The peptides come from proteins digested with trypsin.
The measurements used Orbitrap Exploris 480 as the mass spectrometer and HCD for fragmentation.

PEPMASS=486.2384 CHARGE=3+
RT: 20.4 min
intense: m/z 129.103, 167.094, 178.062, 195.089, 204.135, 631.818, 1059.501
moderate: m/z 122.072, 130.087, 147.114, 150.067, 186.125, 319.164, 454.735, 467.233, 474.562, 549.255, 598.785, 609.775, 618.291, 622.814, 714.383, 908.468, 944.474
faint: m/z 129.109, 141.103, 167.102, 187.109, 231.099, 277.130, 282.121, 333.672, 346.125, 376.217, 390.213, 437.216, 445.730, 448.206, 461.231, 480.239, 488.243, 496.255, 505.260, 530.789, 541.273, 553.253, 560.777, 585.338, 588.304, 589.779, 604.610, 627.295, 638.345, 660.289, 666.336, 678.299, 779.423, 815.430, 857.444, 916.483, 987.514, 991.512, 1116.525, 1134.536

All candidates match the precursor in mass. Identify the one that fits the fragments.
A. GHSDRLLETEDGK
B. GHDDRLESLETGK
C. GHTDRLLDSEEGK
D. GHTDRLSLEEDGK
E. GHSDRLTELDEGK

A.

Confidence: 99%
Annotated peaks: 147.11 = y1+, 204.14 = y2+, 319.16 = y3+, 448.21 = y4+, 549.26 = y5+, 678.30 = y6+, 530.79 = y9++, 588.30 = y10++, 631.82 = y11++, 467.23 = y12+++, 195.09 = b2+, 282.12 = b3+, 553.25 = b5+, 277.13 = b5++, 666.34 = b6+, 333.67 = b6++, 779.42 = b7+, 390.21 = b7++, 908.47 = b8+, 454.74 = b8++, 505.26 = b9++, 627.30 = b11++, 129.10 = y1-H2O+, 130.09 = y1-NH3+, 186.13 = y2-H2O+, 187.11 = y2-NH3+, 660.29 = y6-H2O+, 622.81 = y11-H2O++, 445.73 = b8-H2O++, 496.26 = b9-H2O++, 560.78 = b10-H2O++, 618.29 = b11-H2O++, 167.09 = a2+, 638.35 = a6+, 480.24 = precursor-H2O+++, 231.10 = internal ET, 346.13 = internal TED